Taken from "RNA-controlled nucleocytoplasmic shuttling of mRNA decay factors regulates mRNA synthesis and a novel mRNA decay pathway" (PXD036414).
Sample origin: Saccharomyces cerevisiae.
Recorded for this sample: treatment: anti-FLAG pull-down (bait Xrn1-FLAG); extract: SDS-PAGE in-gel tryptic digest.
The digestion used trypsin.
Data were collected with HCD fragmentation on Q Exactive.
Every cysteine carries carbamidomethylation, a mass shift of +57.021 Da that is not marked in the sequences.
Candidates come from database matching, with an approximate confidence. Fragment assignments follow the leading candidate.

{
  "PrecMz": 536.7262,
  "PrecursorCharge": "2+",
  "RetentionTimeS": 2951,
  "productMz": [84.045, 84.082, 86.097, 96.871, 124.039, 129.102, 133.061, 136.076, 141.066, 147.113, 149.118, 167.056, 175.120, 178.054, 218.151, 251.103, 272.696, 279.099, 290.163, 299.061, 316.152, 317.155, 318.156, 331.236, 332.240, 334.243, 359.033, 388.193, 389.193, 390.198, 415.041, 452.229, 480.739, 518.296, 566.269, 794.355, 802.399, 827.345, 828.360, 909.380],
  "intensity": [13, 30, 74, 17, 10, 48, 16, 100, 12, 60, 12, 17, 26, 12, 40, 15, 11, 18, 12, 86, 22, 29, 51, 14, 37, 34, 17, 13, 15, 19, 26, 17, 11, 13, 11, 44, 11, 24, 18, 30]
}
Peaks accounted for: 175.120 is y1; 452.229 is y3; 566.269 is y4; 794.355 is y7; 909.380 is y8; 279.099 is b2; 251.103 is a2; 136.076 is imm. Y
Ranking:
1) YDGGNNNYR (99%)
Elemental formula: C44H61N15O17
Theoretical neutral mass: 1071.4370 Da
Error: +0.8 ppm
Intensity explained: 24%
Backbone bonds with an ion: 5 of 8
Protein: 5'-3' exoribonuclease 2 (RAT1, Q02792)
Species: Saccharomyces cerevisiae
Precursor neutral mass: 1071.438 Da
Order taken from the database: G3-N5, N7-Y8